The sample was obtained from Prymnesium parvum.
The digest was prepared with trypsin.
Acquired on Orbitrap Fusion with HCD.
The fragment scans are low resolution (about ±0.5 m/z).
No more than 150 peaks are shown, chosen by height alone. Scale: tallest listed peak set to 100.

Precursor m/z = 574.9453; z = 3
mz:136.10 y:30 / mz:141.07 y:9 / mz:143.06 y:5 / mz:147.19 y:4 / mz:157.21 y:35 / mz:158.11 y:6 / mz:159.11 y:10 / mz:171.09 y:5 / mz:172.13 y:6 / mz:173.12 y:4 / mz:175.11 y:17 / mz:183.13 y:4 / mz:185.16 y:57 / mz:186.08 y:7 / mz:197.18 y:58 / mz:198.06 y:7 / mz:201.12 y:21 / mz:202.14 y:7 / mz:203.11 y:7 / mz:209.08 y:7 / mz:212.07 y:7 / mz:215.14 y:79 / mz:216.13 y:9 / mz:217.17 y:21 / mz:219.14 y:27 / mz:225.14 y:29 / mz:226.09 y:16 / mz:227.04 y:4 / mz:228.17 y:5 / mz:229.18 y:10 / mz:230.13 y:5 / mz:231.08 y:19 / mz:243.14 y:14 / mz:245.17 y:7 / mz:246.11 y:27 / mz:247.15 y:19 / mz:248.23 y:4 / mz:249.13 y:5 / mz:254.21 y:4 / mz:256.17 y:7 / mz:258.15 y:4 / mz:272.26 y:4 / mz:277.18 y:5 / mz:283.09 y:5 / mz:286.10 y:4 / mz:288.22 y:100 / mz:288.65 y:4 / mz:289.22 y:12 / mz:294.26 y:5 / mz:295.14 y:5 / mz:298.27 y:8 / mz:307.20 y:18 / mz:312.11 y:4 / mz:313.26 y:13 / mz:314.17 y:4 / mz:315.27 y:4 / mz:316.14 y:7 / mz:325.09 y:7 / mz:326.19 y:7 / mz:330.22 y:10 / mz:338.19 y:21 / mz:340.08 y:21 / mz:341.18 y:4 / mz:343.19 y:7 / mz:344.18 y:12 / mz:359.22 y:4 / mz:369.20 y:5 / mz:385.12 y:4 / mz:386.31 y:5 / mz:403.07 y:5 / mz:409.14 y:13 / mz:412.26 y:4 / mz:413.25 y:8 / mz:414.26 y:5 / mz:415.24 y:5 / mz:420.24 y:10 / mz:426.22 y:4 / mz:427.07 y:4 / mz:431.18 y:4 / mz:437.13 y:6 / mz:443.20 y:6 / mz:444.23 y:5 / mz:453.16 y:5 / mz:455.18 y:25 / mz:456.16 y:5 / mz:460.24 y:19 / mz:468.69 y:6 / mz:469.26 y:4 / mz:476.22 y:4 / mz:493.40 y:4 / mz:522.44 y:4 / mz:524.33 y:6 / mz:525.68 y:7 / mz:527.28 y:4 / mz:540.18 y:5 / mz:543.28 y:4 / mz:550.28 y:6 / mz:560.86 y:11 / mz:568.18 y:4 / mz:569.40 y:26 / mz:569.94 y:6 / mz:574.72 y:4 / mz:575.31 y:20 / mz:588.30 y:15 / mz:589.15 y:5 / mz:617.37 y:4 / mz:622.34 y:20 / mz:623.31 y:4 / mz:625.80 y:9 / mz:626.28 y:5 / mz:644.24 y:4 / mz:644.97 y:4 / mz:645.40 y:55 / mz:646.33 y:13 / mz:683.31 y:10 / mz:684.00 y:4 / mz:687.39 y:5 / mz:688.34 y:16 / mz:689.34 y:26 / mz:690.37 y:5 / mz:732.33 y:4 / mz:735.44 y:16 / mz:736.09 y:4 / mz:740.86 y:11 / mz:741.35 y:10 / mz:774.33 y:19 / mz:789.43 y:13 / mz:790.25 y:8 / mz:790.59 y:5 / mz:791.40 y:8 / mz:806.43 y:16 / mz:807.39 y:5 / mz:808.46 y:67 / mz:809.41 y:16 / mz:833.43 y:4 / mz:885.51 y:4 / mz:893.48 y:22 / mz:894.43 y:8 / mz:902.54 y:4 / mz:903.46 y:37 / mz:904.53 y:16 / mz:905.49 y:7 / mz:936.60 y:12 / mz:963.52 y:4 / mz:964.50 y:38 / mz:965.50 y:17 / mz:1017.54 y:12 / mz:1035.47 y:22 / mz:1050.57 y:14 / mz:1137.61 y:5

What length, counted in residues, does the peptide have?
Its length is 15 residues.

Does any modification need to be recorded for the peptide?
No.

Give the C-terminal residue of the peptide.
R, that is, arginine.

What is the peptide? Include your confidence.
  ELDDLSNKYGQGDLR - confident, 99%

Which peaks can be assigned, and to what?
ion	m/z
immonium Y	136.10
y1-H2O	157.21
y1	175.11
a2	215.14
b2-H2O	225.14
b2	243.14
y2	288.22
a3	330.22
b4-H2O	455.18
b4-H2O isotope	456.16
y4	460.24
y5	588.30
y5 isotope	589.15
y11²⁺	625.80
y6	645.40
y6 isotope	646.33
y12²⁺	683.31
y13²⁺	740.86
y7	808.46
y7 isotope	809.41
y8	936.60
y9	1050.57
y10	1137.61

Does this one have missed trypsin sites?
The count is 1, after K8.

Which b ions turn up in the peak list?
b2.

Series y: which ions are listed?
y1, y2, y4, y5, y6, y7, y8, y9, y10, y11, y12 and y13.